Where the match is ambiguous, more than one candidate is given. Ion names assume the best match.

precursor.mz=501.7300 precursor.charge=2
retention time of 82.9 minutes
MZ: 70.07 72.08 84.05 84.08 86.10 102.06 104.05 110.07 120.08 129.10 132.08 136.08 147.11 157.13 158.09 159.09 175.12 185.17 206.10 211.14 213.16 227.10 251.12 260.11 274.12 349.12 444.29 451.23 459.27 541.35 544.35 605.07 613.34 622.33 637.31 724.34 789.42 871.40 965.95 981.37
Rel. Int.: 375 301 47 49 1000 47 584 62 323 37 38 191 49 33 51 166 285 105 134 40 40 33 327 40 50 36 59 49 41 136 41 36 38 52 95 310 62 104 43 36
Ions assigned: 175.12 y1 +R; 451.23 y3 +FE; 637.31 y4 +W; 724.34 y5 +S; 871.40 y6 +F; 158.09 y1-NH3; 251.12 a2; 274.12 internal-SW; 84.05 immonium E-H2O; 102.06 immonium E; 104.05 immonium M; 120.08 immonium F; 159.09 immonium W
Candidate: MFSWFER
Est. probability: 99%
Mods: none; Molecular formula: C48H63N11O11S; Bonds covered: 5 of 6; Source protein: ABC transporter related protein (Pden_0739, A1B007)

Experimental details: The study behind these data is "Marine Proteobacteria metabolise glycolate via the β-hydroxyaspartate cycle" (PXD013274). organism=Paracoccus denitrificans PD1222. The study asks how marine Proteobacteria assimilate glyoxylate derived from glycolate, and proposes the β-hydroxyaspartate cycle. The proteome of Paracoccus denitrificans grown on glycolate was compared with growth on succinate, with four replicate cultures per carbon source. Conditions of this sample: strain: PD1222; material: cells; time: mid-exponential phase; extract: SDS lysate, tryptic peptides (SP3). Peptides were produced with trypsin as the protease. Measurements were performed with Q Exactive as the instrument.